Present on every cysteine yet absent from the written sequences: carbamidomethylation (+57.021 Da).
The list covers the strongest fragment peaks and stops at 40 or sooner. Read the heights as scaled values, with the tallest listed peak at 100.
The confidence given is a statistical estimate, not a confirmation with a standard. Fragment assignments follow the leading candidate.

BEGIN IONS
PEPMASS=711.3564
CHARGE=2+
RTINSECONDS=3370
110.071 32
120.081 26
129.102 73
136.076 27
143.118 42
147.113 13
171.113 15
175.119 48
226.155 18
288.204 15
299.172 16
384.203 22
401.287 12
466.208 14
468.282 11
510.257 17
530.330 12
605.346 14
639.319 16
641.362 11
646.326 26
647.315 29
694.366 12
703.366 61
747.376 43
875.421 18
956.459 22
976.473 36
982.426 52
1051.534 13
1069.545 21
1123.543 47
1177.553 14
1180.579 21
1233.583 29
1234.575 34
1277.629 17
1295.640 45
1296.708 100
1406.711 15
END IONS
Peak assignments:
ion	m/z
imm H	110.071
imm F	120.081
y1-H2O	129.102
a2	143.118
y1	147.113
b2	171.113
b3	299.172
int VHF	384.203
y4	510.257
y5	647.315
y7	875.421
y8	976.473
y9	1123.543
y10-H2O	1233.583
y10-NH3	1234.575
Peptide matches:
#1 GIQFTEVHFESK (confidence 99%)
Modifications: none
Formula: C65H96N16O20
Explained intensity: 41%
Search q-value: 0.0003
Observed mass: 1420.698 Da
Order not shown by the fragments: G1-I2, E6-V7, F9-S11

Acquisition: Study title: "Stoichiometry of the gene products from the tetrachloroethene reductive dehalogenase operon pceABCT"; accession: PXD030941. The digest was prepared with trypsin. Source instrument: Orbitrap Exploris 480.